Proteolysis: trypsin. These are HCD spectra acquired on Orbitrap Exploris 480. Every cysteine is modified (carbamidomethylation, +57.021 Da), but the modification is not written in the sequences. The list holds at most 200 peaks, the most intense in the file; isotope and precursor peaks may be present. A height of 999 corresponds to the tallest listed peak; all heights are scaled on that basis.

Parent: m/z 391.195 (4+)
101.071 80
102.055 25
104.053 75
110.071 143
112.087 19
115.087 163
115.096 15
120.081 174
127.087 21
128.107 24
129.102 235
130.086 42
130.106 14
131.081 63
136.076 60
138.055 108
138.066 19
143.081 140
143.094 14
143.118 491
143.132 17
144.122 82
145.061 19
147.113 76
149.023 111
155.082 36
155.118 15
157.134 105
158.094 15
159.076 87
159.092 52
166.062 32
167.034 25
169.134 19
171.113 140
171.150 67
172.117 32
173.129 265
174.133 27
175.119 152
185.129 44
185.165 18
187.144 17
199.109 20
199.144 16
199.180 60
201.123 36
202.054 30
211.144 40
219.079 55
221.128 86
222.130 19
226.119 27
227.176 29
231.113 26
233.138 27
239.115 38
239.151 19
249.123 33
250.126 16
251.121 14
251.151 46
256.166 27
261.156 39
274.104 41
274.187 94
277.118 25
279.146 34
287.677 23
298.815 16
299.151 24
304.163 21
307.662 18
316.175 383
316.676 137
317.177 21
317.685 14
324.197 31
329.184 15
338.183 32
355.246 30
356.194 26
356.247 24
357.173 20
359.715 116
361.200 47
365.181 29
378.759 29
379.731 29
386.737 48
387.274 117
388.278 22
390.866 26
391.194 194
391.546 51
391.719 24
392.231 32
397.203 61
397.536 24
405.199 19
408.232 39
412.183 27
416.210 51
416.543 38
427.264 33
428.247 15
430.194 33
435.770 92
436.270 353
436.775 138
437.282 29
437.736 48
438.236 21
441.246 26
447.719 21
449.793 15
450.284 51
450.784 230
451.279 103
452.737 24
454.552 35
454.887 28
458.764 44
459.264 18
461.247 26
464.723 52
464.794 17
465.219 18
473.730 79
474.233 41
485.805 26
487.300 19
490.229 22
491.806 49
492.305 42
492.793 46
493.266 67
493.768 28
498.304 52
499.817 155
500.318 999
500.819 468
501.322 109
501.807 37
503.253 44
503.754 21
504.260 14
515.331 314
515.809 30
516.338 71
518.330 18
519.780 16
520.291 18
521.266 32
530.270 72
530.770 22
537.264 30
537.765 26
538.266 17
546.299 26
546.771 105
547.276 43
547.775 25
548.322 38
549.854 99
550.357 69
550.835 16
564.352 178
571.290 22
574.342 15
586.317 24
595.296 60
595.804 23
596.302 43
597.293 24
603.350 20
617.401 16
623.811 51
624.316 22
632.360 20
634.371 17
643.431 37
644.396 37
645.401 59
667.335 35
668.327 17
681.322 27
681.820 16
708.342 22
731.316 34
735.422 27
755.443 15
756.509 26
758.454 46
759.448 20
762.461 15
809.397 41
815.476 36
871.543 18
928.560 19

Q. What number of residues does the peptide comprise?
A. Number of residues: 14.

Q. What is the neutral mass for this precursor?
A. 1560.751 Da, obtained as 4 × (m/z − 1.00728).

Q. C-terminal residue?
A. Arginine, symbol R.

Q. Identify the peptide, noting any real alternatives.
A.
  TVDGPSMKDWRGGR (99%)

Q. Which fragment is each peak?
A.
- 175.119: y1
- 316.175: y5++
- 437.736: y7++
- 503.253: y8++
- 546.771: y9++
- 595.296: y10++
- 397.203: y10+++
- 623.811: y11++
- 416.210: y11+++
- 681.322: y12++
- 454.552: y12+++
- 201.123: b2
- 158.094: y1-NH3
- 307.662: y5-NH3++
- 365.181: y6-NH3++
- 173.129: a2
- 391.194: p++++
- 104.053: imm(M)
- 112.087: imm(R-NH3)
- 159.092: imm(W)
- 174.133: a2 13C
- 316.676: y5++ 13C
- 317.177: y5++ 13C2
- 397.536: y10+++ 13C
- 416.543: y11+++ 13C
- 438.236: y7++ 13C
- 454.887: y12+++ 13C
- 503.754: y8++ 13C
- 504.260: y8++ 13C2
- 547.276: y9++ 13C
- 547.775: y9++ 13C2
- 624.316: y11++ 13C
- 681.820: y12++ 13C

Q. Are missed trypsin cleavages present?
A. The enzyme failed to cut after K8 and R11, giving a count of 2.

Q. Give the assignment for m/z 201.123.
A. Ion b2 is the peak at m/z 201.123: the first 2 residues (TV), charge 1+.

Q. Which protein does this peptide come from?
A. Glyceraldehyde-3-phosphate dehydrogenase (BT_4263, Q89ZV8, Bacteroides thetaiotaomicron), residues 187 to 200; number of other genes with the same peptide: 2.